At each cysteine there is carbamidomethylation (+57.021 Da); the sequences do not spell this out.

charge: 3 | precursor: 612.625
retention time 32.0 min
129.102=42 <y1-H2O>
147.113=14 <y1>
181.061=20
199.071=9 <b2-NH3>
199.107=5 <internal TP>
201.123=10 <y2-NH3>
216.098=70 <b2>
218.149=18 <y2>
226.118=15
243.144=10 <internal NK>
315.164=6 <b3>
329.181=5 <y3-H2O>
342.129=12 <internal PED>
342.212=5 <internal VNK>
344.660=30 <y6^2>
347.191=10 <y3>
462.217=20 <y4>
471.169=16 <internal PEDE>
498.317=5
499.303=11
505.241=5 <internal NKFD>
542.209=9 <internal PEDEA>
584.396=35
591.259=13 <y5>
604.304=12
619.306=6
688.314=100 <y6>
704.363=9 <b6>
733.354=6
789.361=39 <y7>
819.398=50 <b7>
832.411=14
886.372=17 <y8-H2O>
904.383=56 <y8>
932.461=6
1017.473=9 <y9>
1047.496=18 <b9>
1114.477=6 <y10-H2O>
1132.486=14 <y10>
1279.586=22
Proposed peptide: SQVNKFDIDTPEDEAK
Match probability: 99%
Theoretical neutral mass: 1834.8585 Da | Bonds covered: 12 of 15 | Protein: Translation initiation factor eIF2B subunit delta (SMACR_07037, A0A8S9A0Q3) | Protein positions: 232-247 | Protein's organism: Sordaria macrospora | Neutral mass: 1834.853 Da

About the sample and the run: Sample from Sordaria macrospora. The sample: strain: R19027 (wild type); genotype: wild type; genome: PRJNA391581; material: mycelium; time: 7 days; medium: BMM liquid medium; method: trypsin digestion, pH 8. The digestion used trypsin.